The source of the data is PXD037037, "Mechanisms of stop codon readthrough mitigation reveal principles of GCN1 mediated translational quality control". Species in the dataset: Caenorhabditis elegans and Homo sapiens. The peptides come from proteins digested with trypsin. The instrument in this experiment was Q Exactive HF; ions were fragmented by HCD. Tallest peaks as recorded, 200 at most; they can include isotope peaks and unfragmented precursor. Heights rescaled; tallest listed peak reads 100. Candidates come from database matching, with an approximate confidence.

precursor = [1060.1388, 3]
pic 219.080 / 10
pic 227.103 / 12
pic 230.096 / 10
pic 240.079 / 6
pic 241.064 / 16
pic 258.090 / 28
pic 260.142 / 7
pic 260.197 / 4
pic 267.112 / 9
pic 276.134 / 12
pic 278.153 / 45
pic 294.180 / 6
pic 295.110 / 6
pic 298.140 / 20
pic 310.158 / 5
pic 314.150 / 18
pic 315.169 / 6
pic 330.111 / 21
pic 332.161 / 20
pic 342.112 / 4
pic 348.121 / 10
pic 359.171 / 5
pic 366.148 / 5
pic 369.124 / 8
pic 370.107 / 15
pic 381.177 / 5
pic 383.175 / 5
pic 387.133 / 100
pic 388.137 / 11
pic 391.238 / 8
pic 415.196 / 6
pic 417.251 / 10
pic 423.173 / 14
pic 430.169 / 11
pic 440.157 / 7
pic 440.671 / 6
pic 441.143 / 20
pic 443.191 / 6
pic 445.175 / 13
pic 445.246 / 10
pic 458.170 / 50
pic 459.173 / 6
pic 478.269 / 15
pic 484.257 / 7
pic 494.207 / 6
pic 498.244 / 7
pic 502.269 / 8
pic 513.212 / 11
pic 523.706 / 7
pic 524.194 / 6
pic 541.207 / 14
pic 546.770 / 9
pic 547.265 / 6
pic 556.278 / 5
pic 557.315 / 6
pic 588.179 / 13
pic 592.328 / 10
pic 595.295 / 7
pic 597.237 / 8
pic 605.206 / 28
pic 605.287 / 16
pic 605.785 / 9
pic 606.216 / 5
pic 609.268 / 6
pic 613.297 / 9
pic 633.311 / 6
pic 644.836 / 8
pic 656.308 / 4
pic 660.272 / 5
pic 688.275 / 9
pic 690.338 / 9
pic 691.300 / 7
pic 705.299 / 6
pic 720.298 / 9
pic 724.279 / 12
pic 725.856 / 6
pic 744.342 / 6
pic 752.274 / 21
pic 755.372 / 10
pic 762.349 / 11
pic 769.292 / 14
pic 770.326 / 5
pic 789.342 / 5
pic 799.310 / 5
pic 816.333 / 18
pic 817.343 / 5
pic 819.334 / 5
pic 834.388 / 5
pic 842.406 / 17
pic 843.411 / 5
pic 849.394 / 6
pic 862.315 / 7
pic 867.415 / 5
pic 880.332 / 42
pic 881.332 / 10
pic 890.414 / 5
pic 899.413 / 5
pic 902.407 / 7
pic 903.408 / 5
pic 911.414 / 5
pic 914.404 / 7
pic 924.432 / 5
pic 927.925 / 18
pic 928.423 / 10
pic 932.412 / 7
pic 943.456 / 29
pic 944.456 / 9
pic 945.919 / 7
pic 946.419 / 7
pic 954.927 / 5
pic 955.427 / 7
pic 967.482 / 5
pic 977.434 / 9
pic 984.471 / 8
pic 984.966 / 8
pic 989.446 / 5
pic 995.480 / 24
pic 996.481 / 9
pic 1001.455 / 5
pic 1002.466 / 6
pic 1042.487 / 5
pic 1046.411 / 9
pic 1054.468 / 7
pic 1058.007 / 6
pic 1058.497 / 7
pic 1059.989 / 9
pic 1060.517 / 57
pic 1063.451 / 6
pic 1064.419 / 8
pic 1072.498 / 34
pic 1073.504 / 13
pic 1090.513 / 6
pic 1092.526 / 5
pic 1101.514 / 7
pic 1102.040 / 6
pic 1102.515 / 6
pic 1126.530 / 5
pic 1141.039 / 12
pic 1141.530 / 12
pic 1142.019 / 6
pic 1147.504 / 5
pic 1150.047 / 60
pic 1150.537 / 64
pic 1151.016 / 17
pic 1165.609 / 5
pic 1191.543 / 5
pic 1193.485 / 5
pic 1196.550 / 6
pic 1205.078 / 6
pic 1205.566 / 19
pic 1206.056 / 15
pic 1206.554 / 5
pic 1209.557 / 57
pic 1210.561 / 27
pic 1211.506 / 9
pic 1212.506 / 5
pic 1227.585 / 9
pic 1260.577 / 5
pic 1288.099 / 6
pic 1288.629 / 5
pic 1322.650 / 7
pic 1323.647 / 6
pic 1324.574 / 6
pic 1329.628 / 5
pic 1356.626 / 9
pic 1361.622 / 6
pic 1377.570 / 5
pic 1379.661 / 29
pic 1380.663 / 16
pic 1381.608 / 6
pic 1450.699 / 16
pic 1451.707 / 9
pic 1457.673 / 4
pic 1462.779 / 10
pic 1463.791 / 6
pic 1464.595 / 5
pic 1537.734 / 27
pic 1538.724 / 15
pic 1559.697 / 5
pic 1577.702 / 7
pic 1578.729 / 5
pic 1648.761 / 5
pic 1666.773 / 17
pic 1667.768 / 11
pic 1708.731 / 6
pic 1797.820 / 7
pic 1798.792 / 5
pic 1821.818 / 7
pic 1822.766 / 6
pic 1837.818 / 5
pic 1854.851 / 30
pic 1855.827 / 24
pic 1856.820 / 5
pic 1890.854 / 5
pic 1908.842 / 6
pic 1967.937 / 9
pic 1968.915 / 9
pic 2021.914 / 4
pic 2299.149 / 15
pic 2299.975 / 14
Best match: C[Carbamidomethyl]PEAM[Oxidation]FQPSFLGMESAGIHETSYNSIMK
ID confidence: 0.99
Mods: carbamidomethylation on C1 and oxidation on M5
Elemental formula: C137H208N34O45S4
Precursor error: +0.9 ppm
Share of listed intensity explained: 59%
Bonds covered: 24 of 27
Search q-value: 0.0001
Observed mass: 3177.395 Da
Order not fixed by the main ion series: C1-P2, Y23-N24, M27-K28
Interpreted peaks:
- 278.153: y(2)
- 391.238: y(3)
- 478.269: y(4)
- 755.372: y(6)
- 842.406: y(7)
- 943.456: y(8)
- 1072.498: y(9)
- 1209.557: y(10)
- 605.287: y(10)++
- 1322.650: y(11)
- 1379.661: y(12)
- 690.338: y(12)++
- 1450.699: y(13)
- 725.856: y(13)++
- 1537.734: y(14)
- 1666.773: y(15)
- 1797.820: y(16)
- 899.413: y(16)++
- 1854.851: y(17)
- 927.925: y(17)++
- 1967.937: y(18)
- 984.471: y(18)++
- 1058.007: y(19)++
- 1101.514: y(20)++
- 1150.047: y(21)++
- 258.090: b(2)
- 387.133: b(3)
- 458.170: b(4)
- 605.206: b(5)
- 752.274: b(6)
- 880.332: b(7)
- 1064.419: b(9)
- 1324.574: b(11)
- 260.142: y(2)-H2O
- 1191.543: y(10)-H2O
- 1648.761: y(15)-H2O
- 890.414: y(16)-H2O++
- 1837.818: y(17)-NH3
- 1141.039: y(21)-H2O++
- 1205.566: y(22)-NH3++
- 240.079: b(2)-H2O
- 369.124: b(3)-H2O
- 440.157: b(4)-H2O
- 541.207: b(5)-CH4SO
- 688.275: b(6)-CH4SO
- 816.333: b(7)-CH4SO
- 862.315: b(7)-H2O
- 1046.411: b(9)-H2O
- 1193.485: b(10)-H2O
- 1260.577: b(11)-CH4SO
- 230.096: a(2)
- 724.279: a(6)
- 1054.468: prec-NH3+++
- 219.080: internal AM[Oxidation]
- 227.103: internal PE
- 276.134: internal FQ
- 295.110: internal M[Oxidation]F
- 298.140: internal PEA
- 314.150: internal PSF-H2O
- 315.169: internal NSI
- 330.111: internal EAM[Oxidation]-H2O
- 332.161: internal PSF
- 348.121: internal EAM[Oxidation]
- 366.148: internal AM[Oxidation]F
- 423.173: internal M[Oxidation]FQ
- 445.175: internal PEAM[Oxidation]
- 445.246: internal PSFL
- 494.207: internal AM[Oxidation]FQ
- 502.269: internal PSFLG
- 633.311: internal PSFLGM
- 720.298: internal PEAM[Oxidation]FQ
- 388.137: b(3) M+1
- 459.173: b(4) M+1
- 605.785: y(10)++ M+1
- 817.343: b(7)-CH4SO M+1
- 843.411: y(7) M+1
- 881.332: b(7) M+1
- 928.423: y(17)++ M+1
- 944.456: y(8) M+1
- 984.966: y(18)++ M+1
- 1073.504: y(9) M+1
- 1210.561: y(10) M+1
- 1323.647: y(11) M+1
- 1380.663: y(12) M+1
- 1451.707: y(13) M+1
- 1538.724: y(14) M+1
- 1667.768: y(15) M+1